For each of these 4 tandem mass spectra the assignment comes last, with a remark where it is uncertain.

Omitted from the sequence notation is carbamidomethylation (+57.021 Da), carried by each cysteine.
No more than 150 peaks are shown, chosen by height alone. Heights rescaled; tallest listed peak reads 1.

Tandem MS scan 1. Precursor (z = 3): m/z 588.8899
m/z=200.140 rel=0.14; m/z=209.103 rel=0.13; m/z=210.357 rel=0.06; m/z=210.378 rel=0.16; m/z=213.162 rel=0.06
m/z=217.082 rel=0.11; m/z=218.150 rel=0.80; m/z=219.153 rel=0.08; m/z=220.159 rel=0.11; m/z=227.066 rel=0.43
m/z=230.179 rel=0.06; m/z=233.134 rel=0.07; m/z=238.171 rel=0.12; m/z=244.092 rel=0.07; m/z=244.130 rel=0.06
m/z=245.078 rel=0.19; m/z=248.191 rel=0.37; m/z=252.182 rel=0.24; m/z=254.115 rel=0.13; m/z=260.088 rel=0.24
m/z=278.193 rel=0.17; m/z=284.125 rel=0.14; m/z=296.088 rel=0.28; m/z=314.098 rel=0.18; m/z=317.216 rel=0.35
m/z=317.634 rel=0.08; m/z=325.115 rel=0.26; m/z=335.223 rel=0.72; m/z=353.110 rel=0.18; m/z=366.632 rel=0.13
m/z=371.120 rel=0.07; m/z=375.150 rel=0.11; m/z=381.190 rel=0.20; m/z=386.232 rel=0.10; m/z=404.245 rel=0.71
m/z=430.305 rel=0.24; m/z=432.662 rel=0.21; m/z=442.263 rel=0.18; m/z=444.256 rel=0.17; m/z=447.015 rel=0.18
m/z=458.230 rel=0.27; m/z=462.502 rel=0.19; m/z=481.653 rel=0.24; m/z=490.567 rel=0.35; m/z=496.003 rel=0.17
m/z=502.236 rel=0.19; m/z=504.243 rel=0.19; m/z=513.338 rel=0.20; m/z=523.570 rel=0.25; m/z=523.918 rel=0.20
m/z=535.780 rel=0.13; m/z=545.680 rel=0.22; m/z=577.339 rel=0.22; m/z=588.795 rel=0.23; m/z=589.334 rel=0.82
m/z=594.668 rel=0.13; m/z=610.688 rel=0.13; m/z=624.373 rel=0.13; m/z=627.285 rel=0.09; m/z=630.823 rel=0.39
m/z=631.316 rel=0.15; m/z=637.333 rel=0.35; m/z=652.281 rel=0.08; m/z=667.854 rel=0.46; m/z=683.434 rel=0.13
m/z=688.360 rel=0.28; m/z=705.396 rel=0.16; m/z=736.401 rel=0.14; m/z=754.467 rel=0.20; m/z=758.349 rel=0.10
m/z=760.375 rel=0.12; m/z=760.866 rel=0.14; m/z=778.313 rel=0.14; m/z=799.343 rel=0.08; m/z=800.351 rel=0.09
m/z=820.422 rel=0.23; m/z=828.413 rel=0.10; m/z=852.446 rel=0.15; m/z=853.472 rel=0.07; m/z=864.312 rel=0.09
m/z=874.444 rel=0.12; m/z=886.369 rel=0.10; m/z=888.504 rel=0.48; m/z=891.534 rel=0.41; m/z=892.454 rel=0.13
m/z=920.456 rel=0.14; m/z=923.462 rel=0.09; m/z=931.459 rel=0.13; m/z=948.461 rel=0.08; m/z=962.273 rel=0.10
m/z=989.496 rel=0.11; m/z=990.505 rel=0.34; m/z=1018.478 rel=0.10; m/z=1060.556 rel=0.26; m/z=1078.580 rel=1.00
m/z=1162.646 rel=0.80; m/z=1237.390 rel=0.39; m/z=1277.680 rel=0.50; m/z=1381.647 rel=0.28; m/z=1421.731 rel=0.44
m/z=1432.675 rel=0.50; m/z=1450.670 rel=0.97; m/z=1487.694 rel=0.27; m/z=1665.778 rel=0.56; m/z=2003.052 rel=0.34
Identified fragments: 218.150 (y(2)), 1237.390 (b(10)-H3PO4), 317.216 (y(3)), 688.360 (y(6)-NH3), 430.305 (y(4)), 481.653 (b(8)-H3PO4 2+), 820.422 (y(7)), 545.680 (b(9)-H3PO4 2+), 577.339 (y(5)), 381.190 (b(3)), 513.338 (y(5)-CH4SO), 705.396 (y(6)), 200.140 (y(2)-H2O), 594.668 (b(9) 2+), 962.273 (b(8)-H3PO4), 219.153 (y(2) iso1), 244.130 (b(2))
Peptide matches: {"KDHS[Phospho]DS[Phospho]DDQM[Oxidation]LVAK": "99%"}
Share of listed intensity explained: 16%; From protein: G patch domain-containing protein 2 (GPATCH2, Q9NW75); Protein positions: 112-125; Organism: Homo sapiens

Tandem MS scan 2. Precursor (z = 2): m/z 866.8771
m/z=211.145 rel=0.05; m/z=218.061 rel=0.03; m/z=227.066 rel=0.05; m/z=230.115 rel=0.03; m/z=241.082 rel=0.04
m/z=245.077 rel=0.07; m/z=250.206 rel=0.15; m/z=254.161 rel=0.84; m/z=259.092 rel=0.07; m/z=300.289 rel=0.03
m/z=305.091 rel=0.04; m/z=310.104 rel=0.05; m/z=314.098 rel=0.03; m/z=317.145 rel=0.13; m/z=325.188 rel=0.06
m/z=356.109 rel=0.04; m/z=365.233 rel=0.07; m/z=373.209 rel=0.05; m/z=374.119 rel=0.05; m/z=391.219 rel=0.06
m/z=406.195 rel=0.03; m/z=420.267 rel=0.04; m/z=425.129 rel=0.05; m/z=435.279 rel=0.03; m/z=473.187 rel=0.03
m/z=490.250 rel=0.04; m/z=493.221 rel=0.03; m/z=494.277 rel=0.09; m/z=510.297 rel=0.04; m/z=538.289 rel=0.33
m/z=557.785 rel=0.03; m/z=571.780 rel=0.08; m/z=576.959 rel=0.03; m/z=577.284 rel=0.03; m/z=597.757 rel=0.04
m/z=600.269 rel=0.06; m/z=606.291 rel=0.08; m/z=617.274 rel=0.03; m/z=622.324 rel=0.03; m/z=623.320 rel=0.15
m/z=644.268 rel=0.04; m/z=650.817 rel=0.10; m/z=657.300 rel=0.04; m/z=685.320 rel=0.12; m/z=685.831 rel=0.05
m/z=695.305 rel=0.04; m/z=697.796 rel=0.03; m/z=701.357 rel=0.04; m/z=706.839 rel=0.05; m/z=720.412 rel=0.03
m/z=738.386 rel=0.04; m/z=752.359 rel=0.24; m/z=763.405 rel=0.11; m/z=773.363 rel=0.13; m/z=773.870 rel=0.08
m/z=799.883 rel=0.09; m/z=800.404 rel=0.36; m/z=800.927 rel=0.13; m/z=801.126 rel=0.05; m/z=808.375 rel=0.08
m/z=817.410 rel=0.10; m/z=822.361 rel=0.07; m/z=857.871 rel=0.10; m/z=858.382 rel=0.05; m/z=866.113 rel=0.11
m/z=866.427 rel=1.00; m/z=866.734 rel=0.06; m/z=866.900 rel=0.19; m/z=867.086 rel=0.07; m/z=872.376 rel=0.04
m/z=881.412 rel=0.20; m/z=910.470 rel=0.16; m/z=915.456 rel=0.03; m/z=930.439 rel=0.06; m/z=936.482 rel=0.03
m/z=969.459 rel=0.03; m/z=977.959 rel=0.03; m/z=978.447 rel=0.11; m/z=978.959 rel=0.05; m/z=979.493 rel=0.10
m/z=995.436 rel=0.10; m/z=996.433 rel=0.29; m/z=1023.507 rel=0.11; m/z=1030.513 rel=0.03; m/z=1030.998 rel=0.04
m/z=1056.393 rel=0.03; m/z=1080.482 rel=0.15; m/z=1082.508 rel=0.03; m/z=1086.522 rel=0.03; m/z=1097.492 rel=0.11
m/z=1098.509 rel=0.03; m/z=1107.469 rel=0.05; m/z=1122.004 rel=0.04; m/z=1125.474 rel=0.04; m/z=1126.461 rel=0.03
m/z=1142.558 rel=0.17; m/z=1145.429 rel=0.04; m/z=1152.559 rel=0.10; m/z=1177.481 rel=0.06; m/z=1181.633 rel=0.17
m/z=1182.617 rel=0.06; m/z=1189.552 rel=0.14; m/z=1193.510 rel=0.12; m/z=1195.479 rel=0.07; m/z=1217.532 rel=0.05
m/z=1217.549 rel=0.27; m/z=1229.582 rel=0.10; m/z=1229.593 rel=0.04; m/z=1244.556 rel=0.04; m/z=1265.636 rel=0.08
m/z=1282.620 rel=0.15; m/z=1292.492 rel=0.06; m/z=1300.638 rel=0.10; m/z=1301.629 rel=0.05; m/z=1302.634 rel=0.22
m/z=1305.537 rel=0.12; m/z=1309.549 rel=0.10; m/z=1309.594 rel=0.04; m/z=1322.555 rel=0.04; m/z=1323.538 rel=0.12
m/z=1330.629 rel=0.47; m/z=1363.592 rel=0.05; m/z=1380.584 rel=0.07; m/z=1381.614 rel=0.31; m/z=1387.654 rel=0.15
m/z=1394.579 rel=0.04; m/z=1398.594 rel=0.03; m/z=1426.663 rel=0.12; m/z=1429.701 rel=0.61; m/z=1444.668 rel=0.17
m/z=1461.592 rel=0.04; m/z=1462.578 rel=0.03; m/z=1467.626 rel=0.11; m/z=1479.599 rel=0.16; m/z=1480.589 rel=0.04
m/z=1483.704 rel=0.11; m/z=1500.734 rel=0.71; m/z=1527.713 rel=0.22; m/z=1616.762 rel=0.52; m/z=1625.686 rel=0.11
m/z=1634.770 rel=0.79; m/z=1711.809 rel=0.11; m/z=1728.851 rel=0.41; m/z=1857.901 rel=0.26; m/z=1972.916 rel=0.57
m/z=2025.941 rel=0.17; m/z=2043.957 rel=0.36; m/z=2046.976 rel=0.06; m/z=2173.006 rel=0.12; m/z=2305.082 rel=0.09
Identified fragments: 254.161 (b(2)), 538.289 (b(4)), 1381.614 (y(13)-H3PO4), 1142.558 (b(9)-H3PO4), 1444.668 (b(13)-H3PO4), 910.470 (b(7)), 1479.599 (y(13)), 1387.654 (b(12)-H3PO4), 773.363 (b(14)-H3PO4 2+), 317.145 (y(4)-H2O), 1625.686 (b(14)-H2O), 763.405 (b(6)), 1467.626 (b(12)-H2O), 1097.492 (y(11)-H3PO4), 1300.638 (b(11)-H3PO4), 650.817 (b(11)-H3PO4 2+), 857.871 (parent-H2O 2+), 979.493 (b(8)-H3PO4), 1229.582 (b(10)-H3PO4), 1309.549 (b(10)-H2O), 773.870 (b(14)-H3PO4 2+ iso1), 571.780 (b(9)-H3PO4 2+), 1195.479 (y(11)), 1380.584 (b(11)-H2O), 822.361 (b(14) 2+), 1177.481 (y(11)-H2O), 391.219 (b(3)), 373.209 (b(3)-H2O), 510.297 (a(4)), 1244.556 (y(12)-H3PO4), 1461.592 (y(13)-H2O), 490.250 (b(8)-H3PO4 2+), 872.376 (y(9)-H3PO4), 1398.594 (b(11)), 230.115 (y(3)-H2O), 406.195 (y(5)), 493.221 (y(6))
Peptide matches: {"RPHFPQFS[Phospho]YSASGTA": "99%"}
Share of listed intensity explained: 24%; From protein: RAC-alpha serine/threonine-protein kinase (AKT1, P31749); Protein positions: 466-480; Organism: Homo sapiens

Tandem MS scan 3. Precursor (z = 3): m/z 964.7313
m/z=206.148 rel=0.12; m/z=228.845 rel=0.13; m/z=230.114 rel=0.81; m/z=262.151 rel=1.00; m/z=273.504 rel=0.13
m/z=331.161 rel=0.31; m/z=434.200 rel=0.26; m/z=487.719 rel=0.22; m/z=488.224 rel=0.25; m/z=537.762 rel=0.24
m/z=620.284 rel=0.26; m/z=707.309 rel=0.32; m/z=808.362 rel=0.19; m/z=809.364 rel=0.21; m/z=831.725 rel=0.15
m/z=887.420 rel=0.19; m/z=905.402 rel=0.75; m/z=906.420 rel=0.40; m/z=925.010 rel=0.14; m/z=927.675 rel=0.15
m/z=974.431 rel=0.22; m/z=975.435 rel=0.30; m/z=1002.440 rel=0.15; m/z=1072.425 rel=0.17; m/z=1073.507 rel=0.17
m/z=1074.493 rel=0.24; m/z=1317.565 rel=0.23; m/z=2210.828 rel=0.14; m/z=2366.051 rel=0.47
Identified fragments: 262.151 (y(2)), 230.114 (b(2)), 905.402 (y(8)), 707.309 (y(6)), 331.161 (b(3)), 434.200 (y(4)), 620.284 (y(5)), 488.224 (y(9)-H3PO4 2+ iso1), 1317.565 (y(12)-H3PO4), 487.719 (y(9)-H3PO4 2+), 974.431 (y(9)-H3PO4), 808.362 (y(7)), 1072.425 (y(9)), 1073.507 (y(10)-H3PO4)
Peptide matches: {"TQTPQLHFLDT[Phospho]DDEVS[Phospho]PTSWGDSR": "55%", "TQT[Phospho]PQLHFLDTDDEVS[Phospho]PTSWGDSR": "35%"}
The site of the modification is ambiguous.
From protein: Telomerase-binding protein EST1A (SMG6, Q86US8); Protein positions: 469-492; Organism: Homo sapiens

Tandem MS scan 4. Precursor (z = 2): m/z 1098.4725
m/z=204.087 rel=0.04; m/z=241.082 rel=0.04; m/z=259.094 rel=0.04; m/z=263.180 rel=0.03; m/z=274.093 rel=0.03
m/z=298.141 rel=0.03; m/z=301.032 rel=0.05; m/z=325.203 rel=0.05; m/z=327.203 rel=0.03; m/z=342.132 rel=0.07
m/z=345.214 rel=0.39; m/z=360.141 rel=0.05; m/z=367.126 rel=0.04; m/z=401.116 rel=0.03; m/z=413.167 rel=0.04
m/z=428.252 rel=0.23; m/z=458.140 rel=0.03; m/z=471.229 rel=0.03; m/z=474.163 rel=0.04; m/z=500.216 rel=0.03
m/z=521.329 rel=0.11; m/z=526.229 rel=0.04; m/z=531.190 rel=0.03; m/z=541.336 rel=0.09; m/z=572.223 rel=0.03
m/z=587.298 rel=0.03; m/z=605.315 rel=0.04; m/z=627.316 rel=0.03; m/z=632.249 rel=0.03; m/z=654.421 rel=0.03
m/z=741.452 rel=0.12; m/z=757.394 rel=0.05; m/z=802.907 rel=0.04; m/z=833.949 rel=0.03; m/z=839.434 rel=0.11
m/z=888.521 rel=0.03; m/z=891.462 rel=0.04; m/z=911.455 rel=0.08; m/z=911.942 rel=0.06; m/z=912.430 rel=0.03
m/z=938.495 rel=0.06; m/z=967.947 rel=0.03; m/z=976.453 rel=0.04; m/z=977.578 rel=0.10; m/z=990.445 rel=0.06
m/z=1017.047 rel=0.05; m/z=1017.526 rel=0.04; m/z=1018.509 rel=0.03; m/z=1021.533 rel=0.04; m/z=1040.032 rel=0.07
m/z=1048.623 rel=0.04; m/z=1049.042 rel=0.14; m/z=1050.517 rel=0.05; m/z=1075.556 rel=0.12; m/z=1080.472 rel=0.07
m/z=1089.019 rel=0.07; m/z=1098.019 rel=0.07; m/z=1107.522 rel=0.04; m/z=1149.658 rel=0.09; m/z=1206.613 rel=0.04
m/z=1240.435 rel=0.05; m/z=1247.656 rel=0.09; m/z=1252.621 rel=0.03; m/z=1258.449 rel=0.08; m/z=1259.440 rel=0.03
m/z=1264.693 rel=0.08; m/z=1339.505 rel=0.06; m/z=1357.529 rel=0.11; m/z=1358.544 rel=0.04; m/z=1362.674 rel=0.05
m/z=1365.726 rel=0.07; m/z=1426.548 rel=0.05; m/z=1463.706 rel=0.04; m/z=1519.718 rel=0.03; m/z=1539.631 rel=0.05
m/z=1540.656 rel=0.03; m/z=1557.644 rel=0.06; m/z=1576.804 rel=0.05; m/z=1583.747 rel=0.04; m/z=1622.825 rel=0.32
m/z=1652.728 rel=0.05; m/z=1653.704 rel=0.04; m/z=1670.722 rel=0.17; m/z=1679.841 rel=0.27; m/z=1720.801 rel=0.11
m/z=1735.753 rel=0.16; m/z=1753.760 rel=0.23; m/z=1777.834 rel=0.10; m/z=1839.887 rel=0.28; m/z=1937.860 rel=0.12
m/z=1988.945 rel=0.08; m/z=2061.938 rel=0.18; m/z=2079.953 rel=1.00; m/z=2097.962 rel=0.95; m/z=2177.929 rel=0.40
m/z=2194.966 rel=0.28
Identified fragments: 345.214 (y(3)), 1622.825 (y(15)-H3PO4), 1839.887 (y(17)-H3PO4), 1679.841 (y(16)-H3PO4), 1753.760 (b(16)-H3PO4), 428.252 (y(4)-H3PO4), 1670.722 (b(15)), 1075.556 (y(9)), 1937.860 (y(17)), 741.452 (y(7)-H3PO4), 1720.801 (y(15)), 1357.529 (b(12)), 839.434 (y(7)), 977.578 (y(9)-H3PO4), 1777.834 (y(16)), 1247.656 (y(11)), 1149.658 (y(11)-H3PO4), 541.336 (y(5)-H3PO4), 1258.449 (b(11)), 1264.693 (y(12)-H3PO4), 1365.726 (y(13)-H3PO4), 1557.644 (b(14)), 938.495 (y(8)), 1339.505 (b(12)-H2O), 1652.728 (b(15)-H2O), 1362.674 (y(12)), 1240.435 (b(11)-H2O), 1426.548 (b(13)-H2O), 1539.631 (b(14)-H2O), 241.082 (b(2)-H2O), 526.229 (y(4)), 1048.623 (y(10)-H3PO4), 1463.706 (y(13)), 976.453 (b(18)-H3PO4 2+), 259.094 (b(2)), 458.140 (b(4)-H2O), 401.116 (b(3)-H2O), 654.421 (y(6)-H3PO4), 327.203 (y(3)-H2O)
Peptide matches: {"EECGPCTDTAHVSLIT[Phospho]PTK": "99%"}
Share of listed intensity explained: 43%; From protein: AN1-type zinc finger protein 3 (ZFAND3, Q9H8U3); Protein positions: 97-115; Organism: Homo sapiens

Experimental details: The sample under study is from Homo sapiens. Proteolysis was carried out with trypsin. The instrument in this experiment was Q Exactive HF-X. Processing: isotope clusters collapsed and converted to charge 1; other peaks left as measured.